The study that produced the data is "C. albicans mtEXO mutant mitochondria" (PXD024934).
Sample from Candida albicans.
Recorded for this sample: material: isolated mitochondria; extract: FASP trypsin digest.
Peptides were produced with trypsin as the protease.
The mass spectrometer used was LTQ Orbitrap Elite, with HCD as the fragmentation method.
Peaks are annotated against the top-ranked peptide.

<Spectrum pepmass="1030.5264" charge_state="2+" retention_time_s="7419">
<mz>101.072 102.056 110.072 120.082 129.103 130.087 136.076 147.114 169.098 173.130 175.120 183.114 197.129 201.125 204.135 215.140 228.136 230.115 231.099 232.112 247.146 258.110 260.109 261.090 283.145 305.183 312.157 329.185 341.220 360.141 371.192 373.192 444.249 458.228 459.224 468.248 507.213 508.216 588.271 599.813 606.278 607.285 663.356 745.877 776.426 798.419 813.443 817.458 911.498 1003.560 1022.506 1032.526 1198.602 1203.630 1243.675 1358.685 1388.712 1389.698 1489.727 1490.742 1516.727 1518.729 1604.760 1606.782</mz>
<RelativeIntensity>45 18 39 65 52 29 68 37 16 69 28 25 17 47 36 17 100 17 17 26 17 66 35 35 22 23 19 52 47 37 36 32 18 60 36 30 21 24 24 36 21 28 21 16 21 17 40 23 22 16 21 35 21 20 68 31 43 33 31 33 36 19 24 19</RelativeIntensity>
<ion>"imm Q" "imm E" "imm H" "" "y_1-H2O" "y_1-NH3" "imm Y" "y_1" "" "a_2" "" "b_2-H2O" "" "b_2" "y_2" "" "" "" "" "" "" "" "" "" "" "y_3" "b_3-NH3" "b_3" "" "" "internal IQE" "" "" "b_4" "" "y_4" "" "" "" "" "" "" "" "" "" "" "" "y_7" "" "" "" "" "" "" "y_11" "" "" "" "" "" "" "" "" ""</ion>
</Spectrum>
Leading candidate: SIQELMDPLTDHVIYTGK
Estimated confidence: 0.99
Other possibilities: n/a
Mods: none
Elemental formula: C91H146N22O30S
Monoisotopic mass: 2059.0296 Da
Precursor error: +4.2 ppm
Bond coverage: 9 of 17
Source protein: NADH kinase (POS5, Q5ADP1)
Organism: Candida albicans
Observed mass: 2059.038 Da
Order not shown by the fragments: S1-I2, L5-D7, P8-D11, H12-I14